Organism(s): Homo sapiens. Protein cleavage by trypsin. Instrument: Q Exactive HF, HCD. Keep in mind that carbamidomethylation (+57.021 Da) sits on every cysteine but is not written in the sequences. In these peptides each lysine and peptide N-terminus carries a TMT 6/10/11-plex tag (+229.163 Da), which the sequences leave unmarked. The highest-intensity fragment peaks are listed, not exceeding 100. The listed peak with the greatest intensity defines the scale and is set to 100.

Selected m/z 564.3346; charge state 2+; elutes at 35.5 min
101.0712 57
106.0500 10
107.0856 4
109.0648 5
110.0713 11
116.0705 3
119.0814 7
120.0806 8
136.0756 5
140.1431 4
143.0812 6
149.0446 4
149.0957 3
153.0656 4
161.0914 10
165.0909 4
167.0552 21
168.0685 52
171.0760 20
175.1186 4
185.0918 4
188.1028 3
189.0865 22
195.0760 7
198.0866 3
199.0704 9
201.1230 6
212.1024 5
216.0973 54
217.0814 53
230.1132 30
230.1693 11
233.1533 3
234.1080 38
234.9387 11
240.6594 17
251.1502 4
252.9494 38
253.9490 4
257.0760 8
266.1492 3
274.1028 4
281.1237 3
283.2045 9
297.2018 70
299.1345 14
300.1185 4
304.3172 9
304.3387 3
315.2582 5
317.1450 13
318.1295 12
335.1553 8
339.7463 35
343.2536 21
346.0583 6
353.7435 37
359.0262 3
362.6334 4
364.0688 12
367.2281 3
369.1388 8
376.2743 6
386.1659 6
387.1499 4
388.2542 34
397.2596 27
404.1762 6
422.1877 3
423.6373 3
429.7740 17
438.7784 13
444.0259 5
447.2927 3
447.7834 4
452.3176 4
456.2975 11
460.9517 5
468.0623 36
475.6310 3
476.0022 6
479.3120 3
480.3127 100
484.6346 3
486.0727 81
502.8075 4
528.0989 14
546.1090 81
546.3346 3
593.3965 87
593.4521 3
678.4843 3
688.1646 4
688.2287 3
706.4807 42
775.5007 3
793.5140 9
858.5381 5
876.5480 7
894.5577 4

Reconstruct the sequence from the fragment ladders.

The precursor appears at m/z 564.3346 with charge 2+; its neutral mass is 1126.655 Da.

y ladder (C-terminus first), start = water + proton (19.018):
y1 106.0500: +87.0322 = S
y2 234.1080: +128.0580 = Q
y3 335.1553: +101.0473 = T
y4 422.1877: +87.0324 = S
Gap between the last y ion and the whole peptide (MH+): 705.47 = residues not identified by this step

b series, read from the N-terminus, beginning at a proton (1.007):
b1 343.2536: +342.2463 = L/I with the terminal +229.16
b2 480.3127: +137.0591 = H
b3 593.3965: +113.0838 = L/I
b4 706.4807: +113.0842 = L/I
b5 793.5140: +87.0333 = S
b6 894.5577: +101.0437 = T
What is left from the last b ion to MH+ less water: 215.09 = a gap that could be N + T, or Q + S

The peptide comes out as IHLISTQS, calculated mass 1126.655 Da. These steps cannot tell L from I.

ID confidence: 99%
Fragment annotation:
immonium Q: 101.0712
y(1)+: 106.0500
immonium H: 110.0713
internal ST-CO: 161.0914
internal ST-H2O: 171.0760
internal ST: 189.0865
internal IS: 201.1230
internal TQ-H2O: 212.1024
y(2)-H2O+: 216.0973
y(2)-NH3+: 217.0814
internal TQ: 230.1132
whole tag: 230.1693
y(2)+: 234.1080
internal HL: 251.1502
a(1)+: 315.2582
y(3)-H2O+: 317.1450
y(3)-NH3+: 318.1295
y(3)+: 335.1553
b(1)+: 343.2536
b(4)++: 353.7435
b(5)-H2O++: 388.2542
b(5)++: 397.2596
y(4)-H2O+: 404.1762
y(4)+: 422.1877
b(6)-H2O++: 438.7784
b(6)++: 447.7834
a(2)+: 452.3176
b(2)+: 480.3127
b(7)-H2O++: 502.8075
b(3)+: 593.3965
a(4)+: 678.4843
b(4)+: 706.4807
b(5)-H2O+: 775.5007
b(5)+: 793.5140
b(6)-H2O+: 876.5480
b(6)+: 894.5577